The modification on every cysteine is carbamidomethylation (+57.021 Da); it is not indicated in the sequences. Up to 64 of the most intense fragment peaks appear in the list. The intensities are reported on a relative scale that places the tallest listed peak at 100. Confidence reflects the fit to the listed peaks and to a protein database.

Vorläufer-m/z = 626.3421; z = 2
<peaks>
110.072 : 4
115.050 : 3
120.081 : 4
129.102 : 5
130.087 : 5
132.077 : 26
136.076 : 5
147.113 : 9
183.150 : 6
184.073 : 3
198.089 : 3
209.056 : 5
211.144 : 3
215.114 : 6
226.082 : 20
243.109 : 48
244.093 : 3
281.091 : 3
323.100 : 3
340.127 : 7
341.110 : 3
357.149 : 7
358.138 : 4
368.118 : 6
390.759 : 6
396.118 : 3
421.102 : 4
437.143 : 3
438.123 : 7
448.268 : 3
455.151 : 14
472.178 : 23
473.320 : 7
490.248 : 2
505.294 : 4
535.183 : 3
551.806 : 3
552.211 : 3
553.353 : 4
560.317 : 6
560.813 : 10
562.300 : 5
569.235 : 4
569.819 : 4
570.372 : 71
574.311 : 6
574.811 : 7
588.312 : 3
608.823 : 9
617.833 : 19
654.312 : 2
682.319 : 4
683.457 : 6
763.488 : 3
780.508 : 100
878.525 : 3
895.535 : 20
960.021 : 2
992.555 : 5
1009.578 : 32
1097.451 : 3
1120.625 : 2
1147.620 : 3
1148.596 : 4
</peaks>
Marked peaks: 147.113 y1, 473.320 y4, 570.372 y5, 683.457 y6, 780.508 y7, 390.759 y7++, 895.535 y8, 448.268 y8++, 1009.578 y9, 505.294 y9++, 243.109 b2, 357.149 b3, 472.178 b4, 569.235 b5, 682.319 b6, 129.102 y1-H2O, 130.087 y1-NH3, 763.488 y7-NH3, 992.555 y9-NH3, 560.317 y10-H2O++, 560.813 y10-NH3++, 226.082 b2-NH3, 340.127 b3-NH3, 455.151 b4-NH3, 215.114 a2, 617.833 precursor-NH3++, 183.150 int(PL-CO), 211.144 int(PL), 358.138 int(QND)
Top hit: NQNDPLPGRIK
Confidence: confident, 99%
Modified residues: none
Molecular formula: C53H90N18O17
Monoisotopic mass: 1250.6731 Da
Precursor error: -2.8 ppm
Share of listed intensity explained: 74%
Cleavages seen: 7 of 10
From protein: Cold shock domain-containing protein E1 (CSDE1, O75534)
Position in protein: 278-288
Order not fixed by the main ion series: N1-Q2, G8-I10

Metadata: The specimen is from Homo sapiens. Protease for the digest: trypsin. Fragmented using HCD.